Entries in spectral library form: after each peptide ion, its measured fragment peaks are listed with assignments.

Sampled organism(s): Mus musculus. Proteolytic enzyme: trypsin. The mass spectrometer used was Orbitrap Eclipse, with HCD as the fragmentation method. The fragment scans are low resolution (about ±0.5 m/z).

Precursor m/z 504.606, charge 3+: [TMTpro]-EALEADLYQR
(207.72, 19) | (221.68, 29) | (230.23, 22) | (247.19, 21) | (274.71, 21) | (283.18, 23) |
(286.10, 37) | (299.11, 26) | (301.11, 22) | (303.30, 31) (y2) | (305.22, 37) | (323.13, 26) |
(330.27, 37) | (379.01, 23) | (385.48, 19) | (400.97, 34) (b5-H2O++) | (406.49, 26) (a1) | (417.24, 30) |
(419.01, 20) | (433.19, 27) | (434.44, 80) (b1) | (435.54, 20) (b1 iso1) | (440.35, 47) | (442.24, 43) |
(443.77, 34) | (449.37, 22) (y3-NH3) | (451.50, 89) | (452.47, 42) | (462.38, 22) | (466.31, 92) (y3) |
(467.31, 38) (y3 iso1) | (475.26, 22) | (477.23, 36) | (483.14, 19) | (487.17, 23) | (489.31, 20) |
(499.32, 59) | (519.47, 31) | (534.35, 26) | (535.30, 28) | (548.51, 95) | (565.44, 18) |
(579.54, 75) (y4) | (580.56, 29) (y4 iso1) | (590.78, 24) | (618.54, 100) (b3) | (619.55, 72) | (647.41, 32) |
(648.41, 23) | (660.39, 21) | (661.47, 20) | (679.26, 37) | (694.26, 52) | (695.36, 59) |
(747.56, 62) (b4) | (748.57, 27) (b4 iso1) | (749.58, 19) | (765.56, 55) (y6) | (766.67, 53) | (876.50, 19) |
(894.55, 25) (y7) | (895.46, 34) | (933.59, 19) (b6) | (934.58, 22)
Est. probability: 99%

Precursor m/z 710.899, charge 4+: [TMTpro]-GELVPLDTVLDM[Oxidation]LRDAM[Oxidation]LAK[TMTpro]
(226.32, 7) (y1++) | (281.50, 4) | (305.35, 4) | (312.21, 4) | (326.22, 22) | (388.45, 6) |
(400.95, 4) | (409.29, 19) | (427.30, 6) | (451.46, 22) (y1) | (452.42, 5) (y1 iso1) | (491.39, 17) (b2) |
(516.98, 5) | (522.54, 14) (y2) | (563.06, 4) (y7++) | (565.30, 9) | (576.50, 6) (a3) | (579.59, 9) |
(580.42, 4) | (603.34, 4) | (604.54, 44) (b3) | (605.56, 7) (b3 iso1) | (619.55, 7) (y8++) | (634.99, 6) |
(635.64, 6) (y3) | (661.08, 5) | (668.52, 19) | (669.16, 9) | (670.39, 4) | (675.45, 9) |
(679.65, 6) | (689.69, 5) | (692.92, 16) | (702.50, 10) | (703.65, 100) (b4) | (705.10, 5) |
(707.80, 8) | (713.80, 7) | (718.50, 9) | (743.29, 13) | (750.51, 24) (y10++) | (752.82, 4) |
(774.98, 11) | (775.56, 9) | (807.15, 41) (y11++) | (813.09, 5) | (856.62, 8) (y12++) | (857.24, 9) |
(875.02, 4) | (907.14, 8) (y13++) | (932.61, 9) | (933.17, 6) | (955.66, 4) (y14-H2O++) | (964.63, 12) (y14++) |
(965.30, 5) | (989.55, 6) | (1012.39, 4) | (1021.44, 8) (y15++ or b16-H2O++) | (1028.77, 4) (b7) | (1030.24, 4) (b16++) |
(1037.81, 9) | (1071.79, 7) | (1103.77, 5) (b17++) | (1111.86, 4) (b8-H2O)
Est. probability: 99%

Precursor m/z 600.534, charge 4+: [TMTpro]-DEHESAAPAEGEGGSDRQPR
(249.12, 5) | (267.14, 9) | (270.11, 4) | (272.23, 6) (y2) | (278.97, 16) (y4++) | (298.30, 6) |
(329.78, 19) | (343.76, 52) (b3++) | (344.42, 8) | (355.28, 4) | (394.40, 17) | (400.25, 6) (y3) |
(408.37, 54) (b4++ or y7++) | (420.34, 31) (b1 or y12+++) | (436.99, 19) (y8++) | (437.93, 10) | (442.89, 32) | (451.79, 39) (b5++) |
(452.56, 20) | (453.31, 4) | (464.25, 4) | (464.87, 5) | (473.43, 7) | (478.51, 31) |
(484.51, 4) | (487.51, 36) (b6++) | (514.16, 6) | (521.35, 9) (a2 or y10-NH3++) | (523.07, 20) (b7++ or y16-H2O+++) | (529.96, 25) (y10++) |
(530.62, 5) | (539.56, 4) | (549.56, 62) | (556.45, 13) (y4) | (557.60, 6) (y4 iso1) | (568.48, 6) |
(571.15, 4) | (591.97, 10) | (594.49, 16) (y11++) | (596.24, 16) (precursor-H2O++++) | (618.05, 7) | (630.12, 24) (y12++) |
(648.80, 5) | (654.91, 9) | (669.96, 16) | (678.41, 54) (y13++) | (679.14, 69) | (686.74, 13) |
(714.16, 45) (y14++) | (741.36, 5) | (742.78, 6) | (747.32, 6) | (748.73, 5) | (749.89, 39) |
(793.35, 100) (y16++ or b13++) | (800.50, 6) | (823.26, 8) | (848.51, 5) | (849.20, 8) | (855.62, 8) |
(857.91, 43) | (1041.72, 7) | (1042.68, 5) | (1044.65, 4) (b7)
Est. probability: 99%

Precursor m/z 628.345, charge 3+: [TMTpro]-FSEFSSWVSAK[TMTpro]
(217.28, 3) | (228.17, 3) | (230.25, 5) | (233.28, 2) | (246.24, 4) | (256.17, 2) |
(258.20, 5) | (274.18, 6) | (286.19, 4) | (305.28, 5) | (326.00, 4) | (354.98, 3) |
(388.45, 3) | (408.48, 7) | (424.62, 3) (a1) | (442.87, 10) (b5-H2O++) | (450.37, 3) | (450.91, 3) |
(451.48, 45) (y1) | (452.45, 13) | (477.27, 4) | (486.43, 6) | (494.08, 3) | (504.44, 3) |
(505.24, 3) | (521.33, 4) | (522.53, 36) (y2) | (539.42, 5) (b2) | (561.43, 12) | (574.49, 3) |
(579.52, 12) (b7-H2O++) | (591.52, 4) | (608.25, 5) | (608.93, 4) | (609.55, 100) (y3) | (610.71, 14) (y3 iso1) |
(640.50, 3) | (650.46, 2) | (667.13, 4) | (667.91, 2) | (668.63, 45) (b3) | (708.74, 30) (y4) |
(769.38, 6) | (787.81, 4) | (815.74, 23) (b4) | (843.05, 2) | (874.61, 2) | (884.68, 11) (b5-H2O) |
(902.77, 25) (b5) | (953.62, 7) | (961.72, 6) | (970.64, 3) | (971.19, 3) | (971.73, 57) (b6-H2O) |
(972.76, 11) (b6-H2O iso1) | (973.98, 2) | (989.80, 60) (b6) | (991.39, 3) | (1046.84, 3) | (1058.69, 3) |
(1145.83, 6) | (1147.82, 6) | (1157.81, 6) (b7-H2O) | (1175.84, 6) (b7)
Est. probability: 99%